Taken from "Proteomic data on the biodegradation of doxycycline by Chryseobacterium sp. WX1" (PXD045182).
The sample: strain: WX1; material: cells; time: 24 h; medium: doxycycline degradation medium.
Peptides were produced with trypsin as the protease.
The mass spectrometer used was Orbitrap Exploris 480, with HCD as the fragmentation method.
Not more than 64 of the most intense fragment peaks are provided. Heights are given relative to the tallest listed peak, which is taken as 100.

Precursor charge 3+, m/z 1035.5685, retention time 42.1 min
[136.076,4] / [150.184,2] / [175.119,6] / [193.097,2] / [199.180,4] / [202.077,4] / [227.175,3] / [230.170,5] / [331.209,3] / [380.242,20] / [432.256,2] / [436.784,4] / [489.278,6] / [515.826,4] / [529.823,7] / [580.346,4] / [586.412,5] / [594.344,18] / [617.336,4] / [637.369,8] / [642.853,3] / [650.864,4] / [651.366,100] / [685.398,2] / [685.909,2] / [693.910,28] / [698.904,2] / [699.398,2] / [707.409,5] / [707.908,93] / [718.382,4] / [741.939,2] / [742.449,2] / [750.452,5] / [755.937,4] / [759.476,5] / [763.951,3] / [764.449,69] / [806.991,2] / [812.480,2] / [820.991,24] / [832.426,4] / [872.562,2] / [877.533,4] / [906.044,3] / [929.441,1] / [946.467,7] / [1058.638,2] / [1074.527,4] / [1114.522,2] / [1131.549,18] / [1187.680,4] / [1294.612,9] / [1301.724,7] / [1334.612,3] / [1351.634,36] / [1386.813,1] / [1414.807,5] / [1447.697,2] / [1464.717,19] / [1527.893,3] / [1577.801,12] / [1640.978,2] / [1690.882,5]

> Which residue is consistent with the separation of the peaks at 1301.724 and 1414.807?
With a residue mass of 113.084, leucine or isoleucine (L/I) matches the gap of 113.083.

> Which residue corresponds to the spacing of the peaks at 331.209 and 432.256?
With a residue mass of 101.048, threonine (T) matches the gap of 101.047.

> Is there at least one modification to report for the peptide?
Yes. What should be reported: a TMT 6/10/11-plex tag on the N-terminus and a TMT 6/10/11-plex tag on K2.

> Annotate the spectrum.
[(136.076, "Imm-Y"), (175.119, "y1"), (199.180, "II-CO internal"), (227.175, "II internal"), (230.170, "whole tag"), (331.209, "y3"), (380.242, "b3(2+)"), (432.256, "y4"), (436.784, "b4(2+)"), (489.278, "y5"), (529.823, "b5(2+)"), (594.344, "b6(2+)"), (617.336, "y6"), (642.853, "b7-NH3(2+)"), (651.366, "b7(2+)"), (698.904, "b8-H2O(2+)"), (699.398, "b8-NH3(2+)"), (707.908, "b8(2+)"), (718.382, "y7"), (742.449, "b3-NH3"), (755.937, "b9-NH3(2+)"), (759.476, "b3"), (764.449, "b9(2+)"), (812.480, "b10-NH3(2+)"), (820.991, "b10(2+)"), (832.426, "y8"), (872.562, "b4"), (877.533, "b11(2+)"), (906.044, "b12(2+)"), (929.441, "y9-NH3"), (946.467, "y9"), (1058.638, "b5"), (1074.527, "y10"), (1114.522, "y11-NH3"), (1131.549, "y11"), (1187.680, "b6"), (1294.612, "y12"), (1301.724, "b7"), (1334.612, "y13-NH3"), (1351.634, "y13"), (1386.813, "a8"), (1414.807, "b8"), (1447.697, "y14-NH3"), (1464.717, "y14"), (1527.893, "b9"), (1577.801, "y15"), (1640.978, "b10"), (1690.882, "y16")]

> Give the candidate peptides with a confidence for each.
[+229.1629]-GK[+229.1629]DLWENIIILGYGQNNTQGTGVR [0.99]

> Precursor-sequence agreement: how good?
Expected m/z 1035.5680; deviation +0.5 ppm.

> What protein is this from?
DUF3078 domain-containing protein (EG352_15645, A0AAD0Z1H8, Chryseobacterium indologenes), residues 75 to 98; number of other genes with the same peptide: 1.

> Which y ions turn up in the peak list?
y1, y3, y4, y5, y6, y7, y8, y9, y10, y11, y12, y13, y14, y15 and y16.